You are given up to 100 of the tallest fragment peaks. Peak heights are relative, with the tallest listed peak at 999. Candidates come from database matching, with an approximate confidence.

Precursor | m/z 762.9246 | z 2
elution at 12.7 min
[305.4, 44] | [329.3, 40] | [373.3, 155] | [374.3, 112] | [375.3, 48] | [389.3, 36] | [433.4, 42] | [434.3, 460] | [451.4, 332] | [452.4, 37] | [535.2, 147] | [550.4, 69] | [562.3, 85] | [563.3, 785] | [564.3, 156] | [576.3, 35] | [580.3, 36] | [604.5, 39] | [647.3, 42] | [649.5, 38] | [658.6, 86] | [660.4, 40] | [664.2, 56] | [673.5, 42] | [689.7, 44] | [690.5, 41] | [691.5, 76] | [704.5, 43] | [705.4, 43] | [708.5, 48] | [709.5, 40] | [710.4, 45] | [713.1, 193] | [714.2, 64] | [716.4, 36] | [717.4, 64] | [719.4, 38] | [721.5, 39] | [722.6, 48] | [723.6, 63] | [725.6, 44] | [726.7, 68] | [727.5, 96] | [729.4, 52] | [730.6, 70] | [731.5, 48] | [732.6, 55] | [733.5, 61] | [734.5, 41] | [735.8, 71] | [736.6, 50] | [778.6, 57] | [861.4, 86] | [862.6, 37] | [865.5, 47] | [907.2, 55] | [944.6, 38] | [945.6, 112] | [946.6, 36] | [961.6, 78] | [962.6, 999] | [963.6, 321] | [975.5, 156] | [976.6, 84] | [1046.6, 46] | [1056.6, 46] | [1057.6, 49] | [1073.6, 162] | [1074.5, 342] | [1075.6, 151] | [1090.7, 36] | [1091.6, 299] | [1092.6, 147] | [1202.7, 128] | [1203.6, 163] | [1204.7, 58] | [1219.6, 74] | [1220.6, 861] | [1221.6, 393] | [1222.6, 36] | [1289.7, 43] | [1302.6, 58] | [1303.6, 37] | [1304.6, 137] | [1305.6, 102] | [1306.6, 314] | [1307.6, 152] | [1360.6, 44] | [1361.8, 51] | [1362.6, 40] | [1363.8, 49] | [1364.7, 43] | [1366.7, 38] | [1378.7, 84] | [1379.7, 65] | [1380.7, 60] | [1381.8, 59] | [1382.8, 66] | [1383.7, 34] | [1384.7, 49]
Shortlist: {"[iTRAQ8plex]-EEPSNNVK[iTRAQ8plex]": "almost certain, 99%"}
Theoretical neutral mass: 1523.8405 Da
Error: -3.8 ppm
Cleavages seen: 6 of 7
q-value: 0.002
Residues the ladder does not order: S4-N5
Interpreted peaks:
* 434.3 = b1
* 451.4 = y1
* 452.4 = y1 M+1
* 550.4 = y2
* 563.3 = b2
* 564.3 = b2 M+1
* 660.4 = b3
* 719.4 = a4
* 729.4 = b4-H2O
* 861.4 = b5
* 862.6 = b5 M+1
* 865.5 = y5
* 944.6 = y6-H2O
* 945.6 = y6-NH3
* 946.6 = y6-NH3 M+1
* 962.6 = y6
* 963.6 = y6 M+1
* 975.5 = b6
* 976.6 = b6 M+1
* 1046.6 = a7
* 1056.6 = b7-H2O
* 1057.6 = b7-NH3
* 1073.6 = y7-H2O
* 1074.5 = b7
* 1075.6 = b7 M+1
* 1091.6 = y7
* 1092.6 = y7 M+1

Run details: The sample under study is from Rattus rattus. Protein cleavage by trypsin. MS instrument: LTQ Orbitrap Velos | fragmentation: CID. Fragment masses are of low resolution, good to about 0.5 m/z.